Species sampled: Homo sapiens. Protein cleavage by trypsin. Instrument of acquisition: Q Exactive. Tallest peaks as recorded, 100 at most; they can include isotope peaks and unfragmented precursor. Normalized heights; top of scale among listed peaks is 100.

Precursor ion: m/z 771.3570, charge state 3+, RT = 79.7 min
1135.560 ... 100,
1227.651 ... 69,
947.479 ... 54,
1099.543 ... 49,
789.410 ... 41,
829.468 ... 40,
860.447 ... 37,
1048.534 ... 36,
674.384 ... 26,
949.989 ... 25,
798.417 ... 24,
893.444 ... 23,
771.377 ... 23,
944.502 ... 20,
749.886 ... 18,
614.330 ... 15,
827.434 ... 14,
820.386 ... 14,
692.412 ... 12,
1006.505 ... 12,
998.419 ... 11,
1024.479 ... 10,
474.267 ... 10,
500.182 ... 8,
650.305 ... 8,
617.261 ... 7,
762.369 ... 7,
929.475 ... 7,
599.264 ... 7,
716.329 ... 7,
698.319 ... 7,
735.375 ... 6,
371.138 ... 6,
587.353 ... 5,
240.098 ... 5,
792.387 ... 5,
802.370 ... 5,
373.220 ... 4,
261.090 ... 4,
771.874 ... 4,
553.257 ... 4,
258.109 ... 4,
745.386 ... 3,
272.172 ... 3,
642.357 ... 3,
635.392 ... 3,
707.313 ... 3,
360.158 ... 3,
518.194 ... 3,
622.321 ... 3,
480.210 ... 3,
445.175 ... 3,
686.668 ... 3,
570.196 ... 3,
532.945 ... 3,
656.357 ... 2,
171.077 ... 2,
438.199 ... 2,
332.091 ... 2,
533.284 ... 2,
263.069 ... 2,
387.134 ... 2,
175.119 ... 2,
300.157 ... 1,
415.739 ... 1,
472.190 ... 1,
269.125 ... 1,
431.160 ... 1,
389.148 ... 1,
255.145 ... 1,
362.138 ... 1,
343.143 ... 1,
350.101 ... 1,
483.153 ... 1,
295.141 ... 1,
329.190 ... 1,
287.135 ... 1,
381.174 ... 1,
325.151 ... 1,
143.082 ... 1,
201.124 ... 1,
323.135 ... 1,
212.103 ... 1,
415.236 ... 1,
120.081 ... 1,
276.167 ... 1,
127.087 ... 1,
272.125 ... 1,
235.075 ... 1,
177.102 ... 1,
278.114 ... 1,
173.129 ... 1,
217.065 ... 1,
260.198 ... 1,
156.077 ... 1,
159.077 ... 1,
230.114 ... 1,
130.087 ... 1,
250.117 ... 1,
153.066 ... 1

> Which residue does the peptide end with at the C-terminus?
R (arginine).

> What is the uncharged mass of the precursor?
Applying (m/z − 1.00728) × 3 yields 2311.049 Da.

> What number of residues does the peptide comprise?
Residues: 21.

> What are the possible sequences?
* EQMEVVNM[Oxidation]SLSTSADSLTTPR (probable)

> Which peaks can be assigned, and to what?
1135.560 y11; 947.479 y9; 789.410 y7; 860.447 y8; 1048.534 y10; 674.384 y6; 474.267 y4; 500.182 b4-H2O; 617.261 b5; 929.475 y9-H2O; 716.329 b6; 698.319 b6-H2O; 371.138 b3-H2O; 587.353 y5; 240.098 b2-H2O; 373.220 y3; 261.090 int. ME; 258.109 b2; 272.172 y2; 360.158 int. MEV; 518.194 b4; 175.119 y1; 300.157 int. TTP; 389.148 b3; 255.145 y2-NH3; 201.124 int. SL; 235.075 int. M[Oxidation]S; 173.129 int. SL-CO; 217.065 int. M[Oxidation]S-H2O; 159.077 int. SA; 230.114 a2

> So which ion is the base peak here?
The identity of the m/z 1135.560 peak is y11: the last 11 residues (STSADSLTTPR), charge 1+.

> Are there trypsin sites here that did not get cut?
There are none.

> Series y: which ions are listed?
y1, y2, y3, y4, y5, y6, y7, y8, y9, y10 and y11.

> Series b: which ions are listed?
b2, b3, b4, b5 and b6.